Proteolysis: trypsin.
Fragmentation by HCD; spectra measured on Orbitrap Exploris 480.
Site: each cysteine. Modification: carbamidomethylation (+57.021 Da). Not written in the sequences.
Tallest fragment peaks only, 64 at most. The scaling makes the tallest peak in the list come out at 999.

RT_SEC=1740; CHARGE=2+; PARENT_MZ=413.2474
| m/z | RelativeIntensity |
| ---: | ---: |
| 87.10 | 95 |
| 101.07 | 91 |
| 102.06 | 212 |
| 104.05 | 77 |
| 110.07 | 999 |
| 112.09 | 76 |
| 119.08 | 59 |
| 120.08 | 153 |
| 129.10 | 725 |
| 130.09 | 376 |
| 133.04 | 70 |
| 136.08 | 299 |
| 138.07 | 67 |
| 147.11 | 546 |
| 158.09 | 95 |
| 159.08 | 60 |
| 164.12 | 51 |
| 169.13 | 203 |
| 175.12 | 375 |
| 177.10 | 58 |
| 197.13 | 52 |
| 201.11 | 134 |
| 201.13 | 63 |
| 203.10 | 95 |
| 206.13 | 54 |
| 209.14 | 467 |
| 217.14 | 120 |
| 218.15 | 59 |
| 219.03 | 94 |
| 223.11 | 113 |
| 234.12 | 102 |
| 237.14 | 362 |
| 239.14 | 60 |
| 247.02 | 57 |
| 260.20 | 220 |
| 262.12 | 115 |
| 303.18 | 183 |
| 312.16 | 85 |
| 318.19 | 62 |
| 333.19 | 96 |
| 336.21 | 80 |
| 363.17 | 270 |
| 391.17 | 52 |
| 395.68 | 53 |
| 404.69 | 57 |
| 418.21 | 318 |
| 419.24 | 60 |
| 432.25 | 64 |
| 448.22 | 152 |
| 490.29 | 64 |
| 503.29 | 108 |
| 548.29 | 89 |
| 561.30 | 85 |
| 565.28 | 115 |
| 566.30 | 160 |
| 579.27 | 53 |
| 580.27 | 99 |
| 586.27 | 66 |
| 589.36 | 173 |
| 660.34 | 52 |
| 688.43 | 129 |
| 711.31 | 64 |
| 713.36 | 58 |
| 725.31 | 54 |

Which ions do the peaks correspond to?
147.11 y1 | 260.20 y2 | 490.29 y4 | 589.36 y5 | 688.43 y6 | 237.14 b2 | 336.21 b3 | 566.30 b5 | 129.10 y1-H2O | 130.09 y1-NH3 | 318.19 b3-H2O | 419.24 b4-H2O | 548.29 b5-H2O | 209.14 a2 | 102.06 immonium E | 110.07 immonium H

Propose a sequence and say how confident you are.
HVVTELK, 99%

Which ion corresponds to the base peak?
Ion: immonium H. m/z: 110.07. Corresponds to the immonium ion of histidine.

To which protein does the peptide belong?
GB1/RHD3-type G domain-containing protein (A0A8R2HST4), residues 501 to 507.

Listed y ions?
y1, y2, y4, y5 and y6.